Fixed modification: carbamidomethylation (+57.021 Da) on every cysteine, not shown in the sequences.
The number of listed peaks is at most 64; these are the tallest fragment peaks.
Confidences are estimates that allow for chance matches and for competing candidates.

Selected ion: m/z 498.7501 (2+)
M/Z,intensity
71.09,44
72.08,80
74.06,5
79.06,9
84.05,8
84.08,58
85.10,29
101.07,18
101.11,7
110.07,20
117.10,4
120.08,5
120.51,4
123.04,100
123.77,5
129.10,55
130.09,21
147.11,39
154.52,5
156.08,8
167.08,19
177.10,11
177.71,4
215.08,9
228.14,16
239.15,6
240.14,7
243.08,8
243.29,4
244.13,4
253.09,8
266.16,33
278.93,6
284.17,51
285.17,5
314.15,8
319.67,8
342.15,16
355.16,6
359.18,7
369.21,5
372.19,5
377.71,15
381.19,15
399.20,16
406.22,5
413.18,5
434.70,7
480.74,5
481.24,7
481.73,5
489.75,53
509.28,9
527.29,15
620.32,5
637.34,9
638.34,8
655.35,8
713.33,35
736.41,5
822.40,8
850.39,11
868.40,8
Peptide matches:
1) [Gln->pyro-Glu]-QMVQKDHK - firm, 99%
Elemental formula: C42H69N13O13S; Backbone bonds with an ion: 6 of 7; Measured neutral mass: 995.486 Da; Order not fixed by the main ion series: Q1-M2
Peak labels: {"147.11": "y1", "284.17": "y2", "399.20": "y3", "527.29": "y4", "655.35": "y5", "377.71": "y6++", "243.08": "b2", "342.15": "b3", "713.33": "b6", "850.39": "b7", "129.10": "y1-H2O", "130.09": "y1-NH3", "266.16": "y2-H2O", "381.19": "y3-H2O", "509.28": "y4-H2O", "637.34": "y5-H2O", "319.67": "y5-NH3++", "736.41": "y6-H2O", "84.05": "a1", "215.08": "a2", "314.15": "a3", "822.40": "a7", "489.75": "p-H2O++", "228.14": "int(VQ)", "244.13": "int(KD)", "253.09": "int(DH)", "359.18": "int(MVQ)", "372.19": "int(QKD)", "72.08": "imm(V)", "84.08": "imm(K-NH3)", "101.07": "imm(Q)", "101.11": "imm(K)", "110.07": "imm(H)"}

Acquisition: This one is from Staphylococcus aureus. Sample conditions: material: cytoplasmic proteins; method: label-free nanoLC-MS/MS. Peptides were generated by digestion with trypsin.